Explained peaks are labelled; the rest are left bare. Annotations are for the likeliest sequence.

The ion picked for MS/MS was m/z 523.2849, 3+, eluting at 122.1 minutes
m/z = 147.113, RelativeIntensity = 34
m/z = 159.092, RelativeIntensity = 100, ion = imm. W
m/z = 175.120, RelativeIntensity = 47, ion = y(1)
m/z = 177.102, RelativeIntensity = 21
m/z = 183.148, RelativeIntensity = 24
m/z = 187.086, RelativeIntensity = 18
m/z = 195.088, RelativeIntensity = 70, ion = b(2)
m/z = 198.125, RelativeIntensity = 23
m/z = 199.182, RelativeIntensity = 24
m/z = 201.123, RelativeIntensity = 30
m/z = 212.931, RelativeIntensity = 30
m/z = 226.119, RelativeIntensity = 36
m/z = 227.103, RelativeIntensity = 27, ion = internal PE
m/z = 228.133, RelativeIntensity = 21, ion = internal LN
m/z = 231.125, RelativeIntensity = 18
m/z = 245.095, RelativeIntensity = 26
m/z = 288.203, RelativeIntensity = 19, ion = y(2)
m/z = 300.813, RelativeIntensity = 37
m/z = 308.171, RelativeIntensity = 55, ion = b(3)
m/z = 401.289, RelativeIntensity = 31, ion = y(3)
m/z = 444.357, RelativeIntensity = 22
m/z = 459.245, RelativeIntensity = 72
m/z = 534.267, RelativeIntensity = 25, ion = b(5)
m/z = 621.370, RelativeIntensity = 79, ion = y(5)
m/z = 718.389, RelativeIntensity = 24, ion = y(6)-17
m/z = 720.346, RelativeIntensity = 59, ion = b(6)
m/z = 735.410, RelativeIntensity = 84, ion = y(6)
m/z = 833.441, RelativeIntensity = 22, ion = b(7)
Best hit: GHIPEWLNGYLLR
Match probability: 99%
Formula: C74H110N20O18 | Mass error: +1.4 ppm | Share of listed intensity explained: 61% | Cleavages seen: 9 of 12 | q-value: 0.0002 | Measured neutral mass: 1566.833 Da | Residues whose order the peaks leave open: G1-H2, P4-E5, G9-Y10

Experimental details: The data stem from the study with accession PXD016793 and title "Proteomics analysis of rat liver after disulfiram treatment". Sample from Rattus norvegicus. Conditions of this sample: strain: Sprague-Dawley; material: liver; treatment: none (standard diet alone); dose: 0 mg/kg body weight; medium: standard diet; time: 12 weeks. Enzymatic digestion was performed using trypsin. Precursors were fragmented using HCD; instrument: Q Exactive.